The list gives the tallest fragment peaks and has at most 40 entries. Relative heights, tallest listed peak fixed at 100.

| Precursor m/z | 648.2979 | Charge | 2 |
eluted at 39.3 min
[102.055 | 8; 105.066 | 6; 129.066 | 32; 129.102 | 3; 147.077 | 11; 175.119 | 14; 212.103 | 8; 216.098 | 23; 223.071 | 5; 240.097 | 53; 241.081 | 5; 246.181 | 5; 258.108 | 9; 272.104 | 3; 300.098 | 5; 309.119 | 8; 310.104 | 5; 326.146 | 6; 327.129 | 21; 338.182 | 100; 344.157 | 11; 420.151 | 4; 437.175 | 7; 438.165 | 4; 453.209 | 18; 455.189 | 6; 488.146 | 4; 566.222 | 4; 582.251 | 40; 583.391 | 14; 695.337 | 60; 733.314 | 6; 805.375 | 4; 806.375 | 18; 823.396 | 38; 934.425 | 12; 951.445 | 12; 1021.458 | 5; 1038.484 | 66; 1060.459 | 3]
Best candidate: EQSQQLEDYR
Probability: 99%
Modifications: none | Molecular formula: C53H82N16O22 | Share of listed intensity explained: 80% | Bond coverage: 8 of 9 | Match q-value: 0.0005
Peak labels: a1+ = 102.055, y1+ = 175.119, int. QS = 216.098, b2-H2O+ = 240.097, b2-NH3+ = 241.081, b2+ = 258.108, int. QSQ-H2O = 326.146, b3-H2O+ = 327.129, y2+ = 338.182, int. QSQ = 344.157, y3+ = 453.209, b4-H2O+ = 455.189, y4+ = 582.251, y5+ = 695.337, y6-H2O+ = 805.375, y6-NH3+ = 806.375, y6+ = 823.396, y7-NH3+ = 934.425, y7+ = 951.445, y8-NH3+ = 1021.458, y8+ = 1038.484

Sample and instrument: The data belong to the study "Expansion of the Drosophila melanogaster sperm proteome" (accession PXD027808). This sample is of Drosophila melanogaster origin. Sample conditions: strain: w1118; material: sperm from seminal vesicles; time: 7 days old; medium: cornmeal medium. The sample was digested using trypsin. The experiment used Q Exactive as its mass spectrometer.